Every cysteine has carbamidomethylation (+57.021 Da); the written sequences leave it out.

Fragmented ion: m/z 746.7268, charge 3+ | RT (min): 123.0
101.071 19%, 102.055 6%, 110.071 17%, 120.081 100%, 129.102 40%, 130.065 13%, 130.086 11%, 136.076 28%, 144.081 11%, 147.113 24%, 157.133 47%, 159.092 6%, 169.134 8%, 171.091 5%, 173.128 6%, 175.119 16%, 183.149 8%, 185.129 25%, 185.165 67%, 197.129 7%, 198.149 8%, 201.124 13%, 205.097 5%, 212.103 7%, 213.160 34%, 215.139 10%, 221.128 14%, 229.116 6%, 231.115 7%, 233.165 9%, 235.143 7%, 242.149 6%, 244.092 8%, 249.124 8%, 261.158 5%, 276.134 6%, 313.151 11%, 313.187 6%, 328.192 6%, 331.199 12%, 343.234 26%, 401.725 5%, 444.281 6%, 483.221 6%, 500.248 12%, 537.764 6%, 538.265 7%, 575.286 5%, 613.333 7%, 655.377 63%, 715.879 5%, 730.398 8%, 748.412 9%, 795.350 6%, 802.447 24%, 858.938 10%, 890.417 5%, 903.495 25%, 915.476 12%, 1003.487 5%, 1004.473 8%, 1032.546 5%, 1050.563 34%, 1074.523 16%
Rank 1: ALQDFKEGNAIFTFPNTPVK at M+1 (fairly high)
Chemical formula: C104H157N25O30
Monoisotopic mass: 2236.1528 Da
Intensity explained: 62%
Backbone bonds with an ion: 12 of 19
Protein's organism: Homo sapiens
Residues whose order the peaks leave open: A1-L2, D4-F5, K6-N9, P15-N16, P18-V19
Ion assignments:
| m/z | ion |
|---|---|
| 101.071 | Q immonium |
| 102.055 | E immonium |
| 120.081 | F immonium |
| 129.102 | y(1)-H2O |
| 130.086 | y(1)-NH3 |
| 147.113 | y(1) |
| 157.133 | a(2) |
| 169.134 | internal PV-CO |
| 185.129 | b(2) |
| 197.129 | internal PV |
| 212.103 | internal PN |
| 221.128 | internal FT-CO |
| 231.115 | internal FT-H2O |
| 233.165 | internal IF-CO |
| 242.149 | internal LQ |
| 244.092 | internal QD |
| 249.124 | internal FT |
| 261.158 | internal IF |
| 313.151 | internal PNT |
| 313.187 | b(3) |
| 328.192 | y(6)++ |
| 343.234 | y(3) |
| 401.725 | y(7)++ |
| 444.281 | y(4) |
| 537.764 | b(10)++ |
| 538.265 | b(10)++ M+1 |
| 575.286 | b(5) |
| 655.377 | y(6) |
| 802.447 | y(7) |
| 903.495 | y(8) |
| 1003.487 | b(9) |
| 1032.546 | y(9)-H2O |
| 1050.563 | y(9) |
| 1074.523 | b(10) |

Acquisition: This sample is of Homo sapiens origin. The sample: strain: primary erythroid progenitor (CFU-E) cells; material: whole cell lysate; clinical group: healthy donor; treatment: unstimulated, growth factor deprived; method: label-free LC-MS/MS, Q Exactive. Digestion of the proteins employed trypsin. Ion dissociation was performed by HCD.